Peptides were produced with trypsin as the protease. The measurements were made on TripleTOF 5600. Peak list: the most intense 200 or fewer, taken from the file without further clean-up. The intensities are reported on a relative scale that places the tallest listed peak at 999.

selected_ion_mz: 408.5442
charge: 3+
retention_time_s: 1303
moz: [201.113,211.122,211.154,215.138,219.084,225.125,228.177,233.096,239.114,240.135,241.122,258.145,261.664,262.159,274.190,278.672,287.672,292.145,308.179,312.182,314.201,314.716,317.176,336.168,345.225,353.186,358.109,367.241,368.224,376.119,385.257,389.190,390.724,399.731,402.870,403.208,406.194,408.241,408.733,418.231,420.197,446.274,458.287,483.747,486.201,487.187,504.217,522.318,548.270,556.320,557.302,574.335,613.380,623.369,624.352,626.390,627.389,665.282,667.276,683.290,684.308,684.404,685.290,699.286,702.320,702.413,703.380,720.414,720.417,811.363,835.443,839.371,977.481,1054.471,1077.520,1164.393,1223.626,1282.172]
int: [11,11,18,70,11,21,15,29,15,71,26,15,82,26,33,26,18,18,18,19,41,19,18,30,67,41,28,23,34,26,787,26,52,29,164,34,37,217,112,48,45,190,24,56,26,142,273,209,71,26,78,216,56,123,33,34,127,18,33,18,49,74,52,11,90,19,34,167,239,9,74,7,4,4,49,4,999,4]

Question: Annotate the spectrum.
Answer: y3 +PIR = 385.26, y4 +H = 522.32, y4²⁺ = 261.66, y5 +T = 623.37, y5²⁺ = 312.18, y6 +P = 720.42, y7 +D = 835.44, y7²⁺ = 418.23, y8²⁺ +M = 483.75, y9²⁺ +E = 548.27, b2 +KE = 258.15, b3 +M = 389.19, b4 +D = 504.22, b6 +PT = 702.32, b7 +H = 839.37, b7²⁺ = 420.20, y3-NH3 = 368.22, y6-H2O = 702.41, y6-NH3 = 703.38, y9-H2O = 1077.52, b2-H2O = 240.14, b2-NH3 = 241.12, b4-H2O = 486.20, b4-NH3 = 487.19, b6-H2O = 684.31, b6-NH3 = 685.29, precursor-NH3³⁺ = 402.87, precursor = 1223.63, int TH-CO = 211.12, int TH = 239.11, int PTH = 336.17, int EMD-H2O = 358.11, int EMD = 376.12, precursor-NH3³⁺ M+1 = 403.21

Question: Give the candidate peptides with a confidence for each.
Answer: KEMDPTHPIR
Match probability: 99%
Could also be: none in contention

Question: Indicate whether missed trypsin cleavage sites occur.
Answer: 1 missed, following K1.

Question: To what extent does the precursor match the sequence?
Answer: Referenced to the computed m/z of 408.5449, the error is -1.7 ppm.